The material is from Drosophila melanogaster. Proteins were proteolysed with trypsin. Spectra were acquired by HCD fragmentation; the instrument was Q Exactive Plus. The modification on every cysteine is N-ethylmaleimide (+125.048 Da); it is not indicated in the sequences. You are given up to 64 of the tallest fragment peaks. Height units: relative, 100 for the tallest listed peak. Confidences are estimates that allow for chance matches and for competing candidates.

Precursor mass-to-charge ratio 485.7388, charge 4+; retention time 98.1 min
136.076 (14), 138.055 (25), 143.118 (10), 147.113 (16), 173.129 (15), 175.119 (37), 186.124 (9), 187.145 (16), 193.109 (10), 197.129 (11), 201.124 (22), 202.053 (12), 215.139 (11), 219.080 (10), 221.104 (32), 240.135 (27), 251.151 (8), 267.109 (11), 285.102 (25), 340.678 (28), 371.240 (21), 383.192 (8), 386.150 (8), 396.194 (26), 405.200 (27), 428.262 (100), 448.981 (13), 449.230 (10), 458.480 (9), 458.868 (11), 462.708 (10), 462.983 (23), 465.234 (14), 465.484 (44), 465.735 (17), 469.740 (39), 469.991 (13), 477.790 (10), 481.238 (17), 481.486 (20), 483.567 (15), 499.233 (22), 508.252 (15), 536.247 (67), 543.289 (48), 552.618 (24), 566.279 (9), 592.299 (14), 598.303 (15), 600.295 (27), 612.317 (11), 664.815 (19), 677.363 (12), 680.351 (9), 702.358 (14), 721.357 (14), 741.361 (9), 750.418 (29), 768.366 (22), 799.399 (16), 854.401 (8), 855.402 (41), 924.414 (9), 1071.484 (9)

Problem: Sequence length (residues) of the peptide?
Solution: It contains 16 residues.

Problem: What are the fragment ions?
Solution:
175.119: y1
186.124: y3²⁺
187.145: int(TL-CO)
197.129: int(PV)
215.139: int(TL)
221.104: b2-CH4SO
267.109: int(EH)
285.102: b2
340.678: y6²⁺
371.240: y3
386.150: b3
396.194: y7-H2O²⁺
405.200: y7²⁺
428.262: y4
448.981: y15⁴⁺
449.230: y15⁴⁺ iso1
462.708: y8²⁺
469.740: precursor-CH4SO⁴⁺
469.991: precursor-CH4SO⁴⁺ iso1
481.238: y12³⁺
481.486: precursor-NH3⁴⁺
499.233: b4
536.247: y9²⁺
543.289: y5
552.618: y14³⁺
566.279: b9²⁺
598.303: y15³⁺
600.295: y10²⁺
612.317: b5
664.815: y11²⁺
677.363: b6-CH4SO
680.351: y6
721.357: y12²⁺
741.361: b6
924.414: y8
1071.484: y9

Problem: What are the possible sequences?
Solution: M[Oxidation]HTLLEKFDEHDGPVR
Chance of being right: 99%